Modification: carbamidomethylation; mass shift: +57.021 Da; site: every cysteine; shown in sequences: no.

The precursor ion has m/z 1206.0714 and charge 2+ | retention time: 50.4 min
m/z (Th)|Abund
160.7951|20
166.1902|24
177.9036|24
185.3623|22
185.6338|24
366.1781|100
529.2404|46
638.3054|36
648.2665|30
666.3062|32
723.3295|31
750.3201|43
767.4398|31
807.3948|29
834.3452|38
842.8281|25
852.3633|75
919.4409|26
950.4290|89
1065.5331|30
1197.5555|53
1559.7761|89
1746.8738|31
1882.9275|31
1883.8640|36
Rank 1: EVHYHGEPISVNVSINNCTNK (confidence 90%)
Mods: only the fixed ones; Formula: C102H159N31O35S; Calculated mass: 2410.1336 Da; Precursor mass error: -2.2 ppm; Bond coverage: 7 of 20; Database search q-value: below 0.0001; Source protein: Arrestin-C (ARR3, P36575); Position in protein: 203-223; Species: Homo sapiens; Order not shown by the fragments: E1-H3, P8-V13, S14-I15, N16-K21
Peak labels: {"b3": 366.1781, "b4": 529.2404, "a5": 638.3054, "b5": 666.3062, "b6": 723.3295, "y6": 750.3201, "b7-H2O": 834.3452, "b7": 852.3633, "y8": 950.4290, "prec-NH3++": 1197.5555, "y14": 1559.7761, "y17": 1882.9275}

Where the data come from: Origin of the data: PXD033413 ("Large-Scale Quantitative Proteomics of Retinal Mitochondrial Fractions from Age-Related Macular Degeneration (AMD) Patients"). The specimen is from Homo sapiens. Experimental condition: material: retinal pigment epithelium, organelle-enriched fraction; clinical group: early AMD (Minnesota Grading System stage 2). Digestion of the proteins employed trypsin. MS used: Orbitrap Fusion Lumos.